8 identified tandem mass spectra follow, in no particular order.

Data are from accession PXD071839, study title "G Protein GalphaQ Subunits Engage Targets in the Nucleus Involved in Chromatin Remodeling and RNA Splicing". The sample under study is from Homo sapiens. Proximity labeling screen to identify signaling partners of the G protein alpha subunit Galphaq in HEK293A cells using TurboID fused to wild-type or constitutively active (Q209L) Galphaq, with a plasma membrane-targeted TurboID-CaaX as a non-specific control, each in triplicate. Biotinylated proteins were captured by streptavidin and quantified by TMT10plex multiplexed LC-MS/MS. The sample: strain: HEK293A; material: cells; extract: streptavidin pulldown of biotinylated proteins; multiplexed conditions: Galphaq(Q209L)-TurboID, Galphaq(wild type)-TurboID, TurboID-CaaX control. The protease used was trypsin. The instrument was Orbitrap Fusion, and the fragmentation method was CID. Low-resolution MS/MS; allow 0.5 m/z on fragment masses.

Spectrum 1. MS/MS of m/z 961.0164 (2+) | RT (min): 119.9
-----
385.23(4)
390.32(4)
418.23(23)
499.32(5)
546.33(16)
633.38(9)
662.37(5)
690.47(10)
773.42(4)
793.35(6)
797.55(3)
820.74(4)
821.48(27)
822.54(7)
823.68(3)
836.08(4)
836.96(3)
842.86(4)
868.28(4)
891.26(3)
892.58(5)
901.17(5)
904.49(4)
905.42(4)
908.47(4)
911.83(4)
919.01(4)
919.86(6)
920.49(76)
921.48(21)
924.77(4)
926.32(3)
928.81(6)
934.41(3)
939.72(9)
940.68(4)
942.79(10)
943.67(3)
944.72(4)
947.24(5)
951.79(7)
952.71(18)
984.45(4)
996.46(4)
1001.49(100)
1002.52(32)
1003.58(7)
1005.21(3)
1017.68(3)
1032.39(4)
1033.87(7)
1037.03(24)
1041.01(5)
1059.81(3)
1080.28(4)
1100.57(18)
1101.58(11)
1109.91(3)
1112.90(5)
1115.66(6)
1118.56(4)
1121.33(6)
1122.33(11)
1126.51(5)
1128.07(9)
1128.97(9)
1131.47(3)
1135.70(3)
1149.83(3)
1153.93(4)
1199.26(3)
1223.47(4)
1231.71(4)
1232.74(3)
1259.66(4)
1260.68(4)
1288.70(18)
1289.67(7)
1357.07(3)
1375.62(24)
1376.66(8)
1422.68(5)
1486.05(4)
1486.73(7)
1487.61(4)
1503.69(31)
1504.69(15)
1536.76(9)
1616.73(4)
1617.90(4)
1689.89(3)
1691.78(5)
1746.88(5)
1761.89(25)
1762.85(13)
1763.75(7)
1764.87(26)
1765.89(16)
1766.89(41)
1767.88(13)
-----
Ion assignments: y3 at 385.23, a1 at 390.32, b1 at 418.23, y4 at 499.32, b2 at 546.33, b3 at 633.38, b4 at 690.47, y6-17 at 773.42, a5 at 793.35, b5 at 821.48, b5 isotope at 822.54, a6 at 892.58, y7 at 904.49, b6 at 920.49, b6 isotope at 921.48, y8-17 at 984.45, y8 at 1001.49, y8 isotope at 1002.52, b7 at 1017.68, y9 at 1100.57, y9 isotope at 1101.58, b9 at 1259.66, y11 at 1288.70, y11 isotope at 1289.67, y12 at 1375.62, y12 isotope at 1376.66, b10 at 1422.68, y13-17 at 1486.73, y13-17 isotope at 1487.61, y13 at 1503.69, y13 isotope at 1504.69, b11 at 1536.76, b12-17 at 1616.73, b12-17 isotope at 1617.90, b13 at 1746.88
Top candidate: (+304.21)-LQSGMVPNQYNPLR, probability 99%
Molecular formula: C78[13C]7H138N22[15N]2O24S
Bonds covered: 11 of 13
Neutral mass: 1920.018 Da

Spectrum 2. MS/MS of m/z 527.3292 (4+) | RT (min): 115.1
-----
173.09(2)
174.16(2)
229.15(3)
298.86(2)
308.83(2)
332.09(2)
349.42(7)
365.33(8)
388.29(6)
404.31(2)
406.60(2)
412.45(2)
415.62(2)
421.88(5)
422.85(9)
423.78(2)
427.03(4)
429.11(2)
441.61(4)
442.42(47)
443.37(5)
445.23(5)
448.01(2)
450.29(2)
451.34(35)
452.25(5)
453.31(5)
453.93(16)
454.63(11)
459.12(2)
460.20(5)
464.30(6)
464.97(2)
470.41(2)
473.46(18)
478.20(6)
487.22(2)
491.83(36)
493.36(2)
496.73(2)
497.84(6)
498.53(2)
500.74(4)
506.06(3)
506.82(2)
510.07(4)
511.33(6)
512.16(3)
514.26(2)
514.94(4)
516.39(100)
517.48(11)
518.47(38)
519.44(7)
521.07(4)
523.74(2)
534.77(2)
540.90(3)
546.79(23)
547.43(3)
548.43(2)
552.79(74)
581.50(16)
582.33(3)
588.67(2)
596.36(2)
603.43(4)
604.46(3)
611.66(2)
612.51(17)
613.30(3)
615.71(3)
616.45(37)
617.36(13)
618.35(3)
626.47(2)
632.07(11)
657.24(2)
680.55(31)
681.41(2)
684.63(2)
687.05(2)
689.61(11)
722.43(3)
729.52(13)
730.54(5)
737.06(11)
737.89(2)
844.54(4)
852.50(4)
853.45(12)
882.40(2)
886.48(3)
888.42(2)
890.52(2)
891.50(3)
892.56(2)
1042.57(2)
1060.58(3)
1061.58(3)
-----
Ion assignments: b1 at 404.31, b5^2+ at 422.85, y2^2+ at 442.42, y1 at 451.34, y1 isotope at 452.25, b6^2+ at 473.46, y4^2+ at 581.50, b8^2+ at 612.51, b3 at 616.45, b3 isotope at 617.36, y5^2+ at 632.07, y6-18^2+ at 680.55, y6^2+ at 689.61, b4 at 729.52, b4 isotope at 730.54, y7-18^2+ at 737.06, b5 at 844.54, b7 at 1060.58
Top candidate: (+304.21)-VLVLDTDYK(+304.21)K(+304.21), probability 99%
Molecular formula: C79[13C]21H167N15[15N]6O26
Bonds covered: 8 of 9
Neutral mass: 2105.288 Da

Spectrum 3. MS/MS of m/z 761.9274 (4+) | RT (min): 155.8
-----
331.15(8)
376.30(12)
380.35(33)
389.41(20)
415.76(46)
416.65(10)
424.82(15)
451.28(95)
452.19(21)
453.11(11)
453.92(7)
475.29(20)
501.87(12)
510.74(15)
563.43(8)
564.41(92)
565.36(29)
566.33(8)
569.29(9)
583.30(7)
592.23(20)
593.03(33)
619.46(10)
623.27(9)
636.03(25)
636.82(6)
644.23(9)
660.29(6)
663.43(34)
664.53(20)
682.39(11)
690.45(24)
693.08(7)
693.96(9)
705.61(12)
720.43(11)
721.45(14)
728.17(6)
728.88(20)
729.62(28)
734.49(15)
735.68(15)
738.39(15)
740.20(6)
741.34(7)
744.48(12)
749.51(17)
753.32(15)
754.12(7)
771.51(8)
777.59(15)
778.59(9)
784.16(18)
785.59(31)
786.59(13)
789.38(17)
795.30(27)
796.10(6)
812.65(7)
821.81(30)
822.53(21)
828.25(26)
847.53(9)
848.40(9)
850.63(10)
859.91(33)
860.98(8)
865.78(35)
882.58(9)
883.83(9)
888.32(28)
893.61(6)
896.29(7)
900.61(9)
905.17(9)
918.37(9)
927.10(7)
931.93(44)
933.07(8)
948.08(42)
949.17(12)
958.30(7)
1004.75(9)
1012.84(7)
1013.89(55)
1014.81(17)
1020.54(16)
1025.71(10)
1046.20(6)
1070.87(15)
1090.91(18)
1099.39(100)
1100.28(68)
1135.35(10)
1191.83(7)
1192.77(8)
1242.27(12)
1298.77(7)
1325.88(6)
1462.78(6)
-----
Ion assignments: b1 at 376.30, y1 at 451.28, y1 isotope at 452.19, b2 at 475.29, y2 at 564.41, y2 isotope at 565.36, b4 at 619.46, y3 at 663.43, b5 at 690.45, b13^2+ at 728.88, y4 at 734.49, b6 at 777.59, b6 isotope at 778.59, b14^2+ at 785.59, y12^2+ at 795.30, y5 at 847.53, y14^2+ at 888.32, b16^2+ or y6-18 at 900.61, y15^2+ at 931.93, b17-18^2+ at 948.08, b18^2+ at 1013.89, b9 at 1020.54, y17^2+ at 1070.87, y18^2+ or b20^2+ at 1099.39, b22^2+ at 1191.83, y22^2+ at 1242.27
Top candidate: (+304.21)-AVSGASAGDYSDAIETLLTAIAVIK(+304.21), probability 99%
Molecular formula: C123[13C]14H228N28[15N]4O44
Bonds covered: 18 of 24
Neutral mass: 3043.680 Da

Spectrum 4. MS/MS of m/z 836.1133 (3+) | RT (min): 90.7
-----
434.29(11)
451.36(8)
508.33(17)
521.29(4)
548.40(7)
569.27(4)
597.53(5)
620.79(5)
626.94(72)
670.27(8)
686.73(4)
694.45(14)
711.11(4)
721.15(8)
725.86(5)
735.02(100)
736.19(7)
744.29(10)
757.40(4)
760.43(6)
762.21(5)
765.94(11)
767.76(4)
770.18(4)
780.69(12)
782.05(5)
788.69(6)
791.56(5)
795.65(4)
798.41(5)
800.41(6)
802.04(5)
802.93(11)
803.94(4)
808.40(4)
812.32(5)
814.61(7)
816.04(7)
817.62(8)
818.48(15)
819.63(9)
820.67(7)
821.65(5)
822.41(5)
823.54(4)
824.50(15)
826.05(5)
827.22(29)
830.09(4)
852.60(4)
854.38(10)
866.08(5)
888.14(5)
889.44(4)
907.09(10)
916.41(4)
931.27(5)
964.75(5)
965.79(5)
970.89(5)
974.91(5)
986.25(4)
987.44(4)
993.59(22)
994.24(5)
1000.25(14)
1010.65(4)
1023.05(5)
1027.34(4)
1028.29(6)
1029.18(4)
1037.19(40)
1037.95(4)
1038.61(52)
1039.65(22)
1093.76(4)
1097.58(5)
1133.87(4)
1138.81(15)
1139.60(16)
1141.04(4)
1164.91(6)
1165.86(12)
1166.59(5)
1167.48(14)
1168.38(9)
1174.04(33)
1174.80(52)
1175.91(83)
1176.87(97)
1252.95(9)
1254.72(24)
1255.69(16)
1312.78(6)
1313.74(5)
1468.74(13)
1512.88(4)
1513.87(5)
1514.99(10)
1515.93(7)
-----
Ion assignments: b1 at 434.29, y1 at 451.36, y2 at 508.33, b2 at 521.29, b6^2+ at 626.94, y3 at 694.45, b8^2+ at 735.02, b10^2+ at 827.22, y4 at 854.38, b11^2+ at 907.09, y12^2+ at 993.59, b12^2+ at 1000.25, y13^2+ at 1037.19, y6 at 1038.61, y6 isotope at 1039.65, y7 at 1167.48, y7 isotope at 1168.38, y8 at 1254.72, y8 isotope at 1255.69, b8 at 1468.74
Top candidate: (+304.21)-ESPSK(+304.21)DSEPSC(+57.02)WGK(+304.21), probability 99%
Molecular formula: C90[13C]21H175N21[15N]6O35S
Bonds covered: 9 of 13
Neutral mass: 2505.318 Da

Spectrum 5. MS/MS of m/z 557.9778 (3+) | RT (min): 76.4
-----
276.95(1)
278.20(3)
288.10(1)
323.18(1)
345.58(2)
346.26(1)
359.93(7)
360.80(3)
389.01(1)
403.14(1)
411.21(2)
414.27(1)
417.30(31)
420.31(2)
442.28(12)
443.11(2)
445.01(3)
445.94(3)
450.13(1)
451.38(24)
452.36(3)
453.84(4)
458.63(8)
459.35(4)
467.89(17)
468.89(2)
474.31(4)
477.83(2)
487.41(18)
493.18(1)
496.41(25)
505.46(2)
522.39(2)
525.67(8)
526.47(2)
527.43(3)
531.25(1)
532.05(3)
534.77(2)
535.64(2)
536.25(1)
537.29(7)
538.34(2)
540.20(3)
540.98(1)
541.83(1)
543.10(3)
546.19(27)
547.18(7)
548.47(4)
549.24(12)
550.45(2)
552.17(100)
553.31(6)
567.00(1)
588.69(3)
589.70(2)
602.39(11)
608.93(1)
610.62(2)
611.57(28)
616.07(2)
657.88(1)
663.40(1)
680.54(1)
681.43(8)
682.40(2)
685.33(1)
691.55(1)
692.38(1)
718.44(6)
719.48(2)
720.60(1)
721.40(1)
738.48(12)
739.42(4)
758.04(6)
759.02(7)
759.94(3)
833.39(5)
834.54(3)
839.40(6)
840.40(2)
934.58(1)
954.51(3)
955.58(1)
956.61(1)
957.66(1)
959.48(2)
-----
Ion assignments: b4^2+ at 417.30, y5^2+ at 420.31, b1 at 442.28, b1 isotope at 443.11, y1 at 451.38, y1 isotope at 452.36, b5^2+ at 467.89, y6^2+ at 477.83, b6-18^2+ at 487.41, b6^2+ at 496.41, a2 at 527.43, precursor-18^3+ at 552.17, b8-18^2+ at 602.39, b8^2+ at 611.57, y3 at 681.43, y3 isotope at 682.40, b3 at 718.44, b3 isotope at 719.48, y4 at 738.48, y4 isotope at 739.42, b4 at 833.39, b4 isotope at 834.54, y5 at 839.40, y5 isotope at 840.40, y6 at 954.51, y6 isotope at 955.58
Top candidate: (+304.21)-HLYDTGETK(+304.21), probability 99%
Molecular formula: C62[13C]14H120N14[15N]4O23
Bonds covered: 6 of 8
Neutral mass: 1670.912 Da

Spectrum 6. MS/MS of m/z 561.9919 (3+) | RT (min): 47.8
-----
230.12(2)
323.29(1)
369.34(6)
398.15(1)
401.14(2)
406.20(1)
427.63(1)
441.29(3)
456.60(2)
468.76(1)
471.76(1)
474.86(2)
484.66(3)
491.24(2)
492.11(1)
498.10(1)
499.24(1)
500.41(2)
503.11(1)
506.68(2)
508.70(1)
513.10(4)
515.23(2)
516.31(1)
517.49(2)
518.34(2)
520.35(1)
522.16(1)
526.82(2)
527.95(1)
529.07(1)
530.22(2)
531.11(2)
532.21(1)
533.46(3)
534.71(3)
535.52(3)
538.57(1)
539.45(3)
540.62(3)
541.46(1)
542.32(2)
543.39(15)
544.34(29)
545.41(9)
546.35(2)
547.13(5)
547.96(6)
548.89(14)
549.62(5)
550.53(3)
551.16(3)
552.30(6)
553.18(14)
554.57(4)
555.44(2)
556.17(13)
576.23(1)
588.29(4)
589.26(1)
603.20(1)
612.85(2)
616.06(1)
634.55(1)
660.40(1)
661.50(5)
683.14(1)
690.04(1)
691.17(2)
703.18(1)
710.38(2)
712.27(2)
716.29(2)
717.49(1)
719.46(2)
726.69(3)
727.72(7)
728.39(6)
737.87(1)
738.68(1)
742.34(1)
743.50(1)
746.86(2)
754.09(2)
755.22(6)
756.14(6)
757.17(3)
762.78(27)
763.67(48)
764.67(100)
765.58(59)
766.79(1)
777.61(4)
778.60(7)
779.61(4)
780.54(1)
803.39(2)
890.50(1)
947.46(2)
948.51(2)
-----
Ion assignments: b6^2+ at 548.89, precursor-18^3+ at 556.17, y5 at 588.29, y5 isotope at 589.26, b8^2+ at 661.50, b2-17 at 777.61, y10 at 947.46
Top candidate: (+304.21)-K(+304.21)GSSGAPQTSR, probability 90%
Molecular formula: C58[13C]14H124N18[15N]4O23
Bonds covered: 3 of 10
Neutral mass: 1682.954 Da

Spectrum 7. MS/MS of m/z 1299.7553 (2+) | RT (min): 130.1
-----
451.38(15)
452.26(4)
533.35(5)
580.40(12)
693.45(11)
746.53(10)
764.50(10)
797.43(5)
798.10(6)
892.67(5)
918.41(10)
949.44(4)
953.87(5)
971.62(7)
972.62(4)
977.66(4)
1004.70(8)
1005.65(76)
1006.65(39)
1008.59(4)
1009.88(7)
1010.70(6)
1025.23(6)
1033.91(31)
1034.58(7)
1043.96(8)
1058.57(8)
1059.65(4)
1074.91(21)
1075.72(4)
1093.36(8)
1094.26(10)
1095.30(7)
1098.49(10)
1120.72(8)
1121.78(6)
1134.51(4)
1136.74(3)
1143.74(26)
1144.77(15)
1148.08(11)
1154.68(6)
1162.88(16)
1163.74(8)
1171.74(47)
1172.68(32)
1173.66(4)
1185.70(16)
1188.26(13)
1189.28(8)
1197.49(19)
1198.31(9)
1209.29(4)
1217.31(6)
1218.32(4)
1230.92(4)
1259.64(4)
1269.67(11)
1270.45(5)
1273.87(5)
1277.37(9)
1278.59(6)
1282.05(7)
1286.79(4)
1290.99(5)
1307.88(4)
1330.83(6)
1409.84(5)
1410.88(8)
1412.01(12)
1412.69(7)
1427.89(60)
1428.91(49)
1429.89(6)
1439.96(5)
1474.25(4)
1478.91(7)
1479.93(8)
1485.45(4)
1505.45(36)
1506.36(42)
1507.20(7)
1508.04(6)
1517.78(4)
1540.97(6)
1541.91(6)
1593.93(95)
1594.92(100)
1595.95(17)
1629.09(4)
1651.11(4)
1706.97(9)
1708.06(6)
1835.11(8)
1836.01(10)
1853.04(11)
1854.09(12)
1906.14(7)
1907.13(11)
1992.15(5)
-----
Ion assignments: y1 at 451.38, y1 isotope at 452.26, b2 at 533.35, y2 at 580.40, y3 at 693.45, b4 at 746.53, y4 at 764.50, y5 at 892.67, b7 at 971.62, b7 isotope at 972.62, y6 at 1005.65, y6 isotope at 1006.65, y17^2+ at 1033.91, b8 at 1058.57, b8 isotope at 1059.65, b18^2+ at 1074.91, y18^2+ at 1098.49, y7 at 1120.72, y7 isotope at 1121.78, a9 at 1143.74, b9-17 at 1154.68, b9 at 1171.74, b9 isotope at 1172.68, y9 at 1330.83, y10-18 at 1409.84, y10-17 at 1410.88, y10 at 1427.89, y10 isotope at 1428.91, b12 at 1478.91, b12 isotope at 1479.93, y11 at 1540.97, y11 isotope at 1541.91, b13 at 1593.93, b13 isotope at 1594.92, b14 at 1706.97, b14 isotope at 1708.06, y15-17 at 1836.01, y15 at 1853.04, y15 isotope at 1854.09, b16 at 1906.14, y16-17 at 1992.15
Top candidate: (+304.21)-VEGRPGASLPPLDLQALEK(+304.21), probability 99%
Molecular formula: C104[13C]14H198N26[15N]4O34
Bonds covered: 14 of 18
Neutral mass: 2597.496 Da

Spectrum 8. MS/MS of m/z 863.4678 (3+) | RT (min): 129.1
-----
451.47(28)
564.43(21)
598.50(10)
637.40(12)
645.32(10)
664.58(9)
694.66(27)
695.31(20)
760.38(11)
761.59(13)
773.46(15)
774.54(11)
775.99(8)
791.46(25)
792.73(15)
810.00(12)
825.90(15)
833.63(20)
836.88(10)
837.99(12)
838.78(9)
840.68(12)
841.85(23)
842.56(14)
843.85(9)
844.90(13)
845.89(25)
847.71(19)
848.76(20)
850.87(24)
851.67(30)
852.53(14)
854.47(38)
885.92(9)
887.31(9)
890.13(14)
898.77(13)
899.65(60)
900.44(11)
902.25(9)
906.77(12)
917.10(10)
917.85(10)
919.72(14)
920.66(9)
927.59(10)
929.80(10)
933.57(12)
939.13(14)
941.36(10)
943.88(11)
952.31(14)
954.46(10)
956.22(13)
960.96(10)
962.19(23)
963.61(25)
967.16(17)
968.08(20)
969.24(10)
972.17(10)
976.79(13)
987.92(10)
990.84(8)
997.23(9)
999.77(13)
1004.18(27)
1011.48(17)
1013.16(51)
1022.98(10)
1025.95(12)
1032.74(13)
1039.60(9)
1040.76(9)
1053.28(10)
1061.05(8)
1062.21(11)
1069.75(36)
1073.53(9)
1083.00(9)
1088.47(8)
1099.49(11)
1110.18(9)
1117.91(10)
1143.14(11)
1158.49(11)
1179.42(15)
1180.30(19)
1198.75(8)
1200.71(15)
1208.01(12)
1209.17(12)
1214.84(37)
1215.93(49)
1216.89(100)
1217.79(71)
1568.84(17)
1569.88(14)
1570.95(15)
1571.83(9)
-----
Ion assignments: y1 at 451.47, y2 at 564.43, b7^2+ at 637.40, b8^2+ at 695.31, y4 at 791.46, b11^2+ at 899.65, y5 at 906.77, b12^2+ at 963.61, y12^2+ at 997.23, b13^2+ at 1013.16, y6 at 1069.75, y7 at 1200.71
Top candidate: (+304.21)-GFSGGMK(+304.21)DMYDQVLK(+304.21), probability 99%
Molecular formula: C97[13C]21H189N21[15N]6O32S2
Bonds covered: 9 of 14
Neutral mass: 2587.382 Da